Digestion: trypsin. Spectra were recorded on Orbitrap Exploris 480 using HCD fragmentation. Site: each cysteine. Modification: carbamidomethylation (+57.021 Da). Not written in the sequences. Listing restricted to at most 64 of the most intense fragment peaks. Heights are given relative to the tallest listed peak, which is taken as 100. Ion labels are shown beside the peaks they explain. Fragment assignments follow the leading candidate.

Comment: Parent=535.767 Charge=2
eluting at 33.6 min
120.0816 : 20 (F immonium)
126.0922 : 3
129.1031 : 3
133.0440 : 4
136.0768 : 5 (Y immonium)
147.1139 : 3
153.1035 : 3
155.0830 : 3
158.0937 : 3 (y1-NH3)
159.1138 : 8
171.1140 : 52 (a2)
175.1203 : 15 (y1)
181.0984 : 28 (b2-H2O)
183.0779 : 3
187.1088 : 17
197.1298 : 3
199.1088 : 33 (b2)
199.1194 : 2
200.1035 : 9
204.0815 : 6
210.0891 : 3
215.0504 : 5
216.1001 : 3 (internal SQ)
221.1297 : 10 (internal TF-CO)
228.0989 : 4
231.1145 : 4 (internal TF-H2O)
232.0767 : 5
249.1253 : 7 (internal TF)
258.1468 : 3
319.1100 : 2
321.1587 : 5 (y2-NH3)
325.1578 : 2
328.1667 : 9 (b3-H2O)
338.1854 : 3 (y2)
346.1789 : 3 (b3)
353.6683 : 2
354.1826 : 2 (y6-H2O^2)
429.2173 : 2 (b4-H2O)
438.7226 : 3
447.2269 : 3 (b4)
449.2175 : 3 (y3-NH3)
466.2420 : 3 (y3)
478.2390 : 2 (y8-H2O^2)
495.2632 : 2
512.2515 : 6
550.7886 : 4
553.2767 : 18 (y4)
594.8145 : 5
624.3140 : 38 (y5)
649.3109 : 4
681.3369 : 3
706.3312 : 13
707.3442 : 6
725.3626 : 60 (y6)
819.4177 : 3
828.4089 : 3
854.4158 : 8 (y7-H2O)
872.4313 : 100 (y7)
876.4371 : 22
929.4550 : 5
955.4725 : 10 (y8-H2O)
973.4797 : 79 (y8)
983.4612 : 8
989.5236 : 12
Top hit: PTFTASQYR (confidence 99%)
Calculated mass: 1069.5193 Da | Bonds covered: 8 of 8 | Measured neutral mass: 1069.519 Da | Termini: one end was not made by the enzyme | Stretches of unproven order: none